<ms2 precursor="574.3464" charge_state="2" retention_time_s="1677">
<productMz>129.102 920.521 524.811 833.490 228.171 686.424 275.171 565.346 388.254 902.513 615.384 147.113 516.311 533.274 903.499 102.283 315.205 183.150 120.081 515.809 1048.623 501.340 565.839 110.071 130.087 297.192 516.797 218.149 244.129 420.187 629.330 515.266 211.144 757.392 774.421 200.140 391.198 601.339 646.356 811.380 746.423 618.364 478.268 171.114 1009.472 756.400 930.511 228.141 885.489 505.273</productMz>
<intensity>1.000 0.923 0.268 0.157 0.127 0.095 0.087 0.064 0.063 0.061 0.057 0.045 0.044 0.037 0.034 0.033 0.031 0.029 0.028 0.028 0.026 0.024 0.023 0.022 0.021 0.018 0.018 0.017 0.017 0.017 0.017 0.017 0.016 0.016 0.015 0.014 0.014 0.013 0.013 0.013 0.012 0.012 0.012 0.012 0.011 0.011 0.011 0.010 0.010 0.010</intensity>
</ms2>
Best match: VKSFANLLGAK
Estimated probability: 99%
Not ruled out: nothing close
PTMs: none
Matched intensity: 88%
Backbone bonds with an ion: 10 of 10
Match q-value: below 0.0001
Protein match: UspA domain-containing protein (Celly_2212, F0RFQ8)
Measured neutral mass: 1146.678 Da
Order taken from the database: none
Peak identities: y1+ +K 147.113; y2+ +A 218.149; y3+ +G 275.171; y4+ +L 388.254; y5+ +L 501.340; y6+ +N 615.384; y7+ +A 686.424; y8+ +F 833.490; y9+ +S 920.521; y10+ +K 1048.623; y10++ 524.811; b2+ +VK 228.171; b3+ +S 315.205; y1-H2O+ 129.102; y1-NH3+ 130.087; y2-H2O+ 200.140; y9-H2O+ 902.513; y9-NH3+ 903.499; y10-H2O++ 515.809; b2-NH3+ 211.144; b3-H2O+ 297.192; prec-H2O++ 565.346; internal LG 171.114; internal SFAN 420.187; immonium F 120.081

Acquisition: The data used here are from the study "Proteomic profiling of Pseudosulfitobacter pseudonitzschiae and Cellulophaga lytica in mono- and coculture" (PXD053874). Species listed for the study: Cellulophaga lytica and Pseudosulfitobacter pseudonitzschiae. The sample: material: cells from agar colonies; medium: RMAR agar (1.2% agar). Digestion: trypsin. Run on Orbitrap Exploris 480, fragmented with HCD.